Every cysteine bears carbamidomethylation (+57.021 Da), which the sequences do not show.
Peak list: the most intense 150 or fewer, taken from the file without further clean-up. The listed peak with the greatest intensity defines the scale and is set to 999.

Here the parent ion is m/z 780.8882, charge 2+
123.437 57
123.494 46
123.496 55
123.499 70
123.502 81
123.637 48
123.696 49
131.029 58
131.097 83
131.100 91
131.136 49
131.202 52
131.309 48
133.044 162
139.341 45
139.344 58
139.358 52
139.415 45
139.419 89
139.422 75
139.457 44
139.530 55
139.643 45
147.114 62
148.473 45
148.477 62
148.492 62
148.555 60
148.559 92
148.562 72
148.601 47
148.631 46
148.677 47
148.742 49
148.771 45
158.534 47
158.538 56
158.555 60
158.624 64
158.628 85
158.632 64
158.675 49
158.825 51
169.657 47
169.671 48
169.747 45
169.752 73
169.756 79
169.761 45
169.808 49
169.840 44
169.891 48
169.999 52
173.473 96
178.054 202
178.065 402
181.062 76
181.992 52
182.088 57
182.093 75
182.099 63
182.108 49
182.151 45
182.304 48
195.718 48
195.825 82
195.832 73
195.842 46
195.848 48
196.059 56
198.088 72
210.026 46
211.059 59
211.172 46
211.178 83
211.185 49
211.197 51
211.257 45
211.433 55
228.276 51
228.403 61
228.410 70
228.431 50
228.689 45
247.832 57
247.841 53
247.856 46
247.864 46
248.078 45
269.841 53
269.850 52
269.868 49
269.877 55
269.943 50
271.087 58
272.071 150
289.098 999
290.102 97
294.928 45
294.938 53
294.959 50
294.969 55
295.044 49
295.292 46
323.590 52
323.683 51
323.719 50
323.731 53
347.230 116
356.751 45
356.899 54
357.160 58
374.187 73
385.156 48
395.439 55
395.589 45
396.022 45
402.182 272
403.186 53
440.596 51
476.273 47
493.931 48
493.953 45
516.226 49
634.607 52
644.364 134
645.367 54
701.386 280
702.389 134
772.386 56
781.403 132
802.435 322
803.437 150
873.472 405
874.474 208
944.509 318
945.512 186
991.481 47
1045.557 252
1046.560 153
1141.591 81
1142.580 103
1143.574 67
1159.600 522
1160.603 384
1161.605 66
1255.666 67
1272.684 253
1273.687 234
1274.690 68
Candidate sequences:
- CQINTAATGPAETVK 99%
Molecular formula: C64H109N19O24S
Theoretical neutral mass: 1559.7614 Da
Share of listed intensity explained: 49%
Bond coverage: 11 of 14
From protein: Putative superoxide reductase (KsCSTR_48350, Q1PVQ5)
Protein's organism: Kuenenia stuttgartiensis
Observed mass: 1559.762 Da
Peptide ends: one end was not made by the enzyme
Residues whose order the peaks leave open: C1-Q2, P10-A11, T13-V14
Fragment ions: a1 133.044, y1 147.114, b2-H2O 271.087, b2-NH3 272.071, b2 289.098, b2 isotope 290.102, y3 347.230, a3 374.187, b3-NH3 385.156, b3 402.182, b3 isotope 403.186, y4 476.273, b4 516.226, y6 644.364, y6 isotope 645.367, y7 701.386, y7 isotope 702.389, y8 802.435, y8 isotope 803.437, y9 873.472, y9 isotope 874.474, y10 944.509, y10 isotope 945.512, y11 1045.557, y11 isotope 1046.560, y12-H2O 1141.591, y12-NH3 1142.580, y12-NH3 isotope 1143.574, y12 1159.600, y12 isotope 1160.603, y12 2nd isotope 1161.605, y13-NH3 1255.666, y13 1272.684, y13 isotope 1273.687, y13 2nd isotope 1274.690

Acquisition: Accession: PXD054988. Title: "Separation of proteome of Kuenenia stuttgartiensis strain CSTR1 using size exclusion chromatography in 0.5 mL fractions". Species of origin: Candidatus Kuenenia stuttgartensis. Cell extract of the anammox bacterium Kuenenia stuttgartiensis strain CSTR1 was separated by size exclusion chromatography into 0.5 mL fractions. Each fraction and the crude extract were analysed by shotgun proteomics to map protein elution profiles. The sample: run type: fraction series; strain: CSTR1; material: cell extract; extract: size exclusion fraction F18 (0.5 mL); fraction: F18. The proteins had been digested by trypsin. Instrument: Orbitrap Fusion (fragmentation by HCD).